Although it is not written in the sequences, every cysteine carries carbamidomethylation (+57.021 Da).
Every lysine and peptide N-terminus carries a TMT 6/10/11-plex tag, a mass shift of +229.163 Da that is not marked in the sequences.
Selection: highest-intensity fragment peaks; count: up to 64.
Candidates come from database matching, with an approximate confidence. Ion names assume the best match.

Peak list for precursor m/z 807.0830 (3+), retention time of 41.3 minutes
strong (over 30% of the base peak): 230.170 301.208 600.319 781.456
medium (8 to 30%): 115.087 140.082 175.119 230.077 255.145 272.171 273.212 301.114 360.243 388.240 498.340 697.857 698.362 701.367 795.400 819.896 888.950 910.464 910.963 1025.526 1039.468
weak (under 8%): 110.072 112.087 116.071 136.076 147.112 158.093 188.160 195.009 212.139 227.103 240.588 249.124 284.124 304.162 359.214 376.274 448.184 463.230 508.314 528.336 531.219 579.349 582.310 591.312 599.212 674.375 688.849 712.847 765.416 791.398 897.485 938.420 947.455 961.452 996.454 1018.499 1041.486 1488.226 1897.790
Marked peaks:
112.09  R-NH3 immonium
158.09  y_1-NH3
175.12  y_1
227.10  PE internal
230.17  tag ion
255.15  y_2-NH3
272.17  y_2
273.21  a_1
284.12  GPE internal
301.21  b_1
360.24  a_2
388.24  b_2
498.34  y_4
582.31  b_4-H2O
600.32  b_4
688.85  b_11-H2O++
697.86  b_11++
698.36  y_12++
701.37  b_5
781.46  y_7
819.90  b_13++
910.46  y_16++
910.96  y_16++ isotope
961.45  b_16++
1025.53  y_9
Hits: {"ASPDTPPERVDEN[+0.9840]GPELLPR": "90%"}
Mods: deamidation on N13; Elemental formula: C101[13C]4H168N27[15N]O37; Calculated monoisotopic mass: 2418.2230 Da; Precursor mass error: +1.7 ppm; Protein match: Stalled ribosome sensor GCN1 (Gcn1, E9PVA8); Protein positions: 1018-1037; Neutral mass: 2418.227 Da; Order not shown by the fragments: P3-D4, P6-E8, R9-D11, E12-N13, G14-E16

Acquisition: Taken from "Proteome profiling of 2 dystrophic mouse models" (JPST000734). The origin of the sample is Mus musculus. Muscle cryosections lysed in SDS, filter-aided digestion with trypsin, TMT10plex labelling, IPG-IEF pH 3.7-4.9 peptide fractionation; nanoLC C18 with DMSO/formic acid gradient, Q Exactive data-dependent top-5 HCD. Conditions of this sample: strain: C57BL/6 background; material: tibialis anterior muscle; health: mixed: healthy and Duchenne muscular dystrophy models; multiplexed genotypes: wild type, mdx, mdx52 (3 mice each); fraction: IEF fraction 09. The peptides come from proteins digested with trypsin. Spectra from Q Exactive, fragmentation method HCD.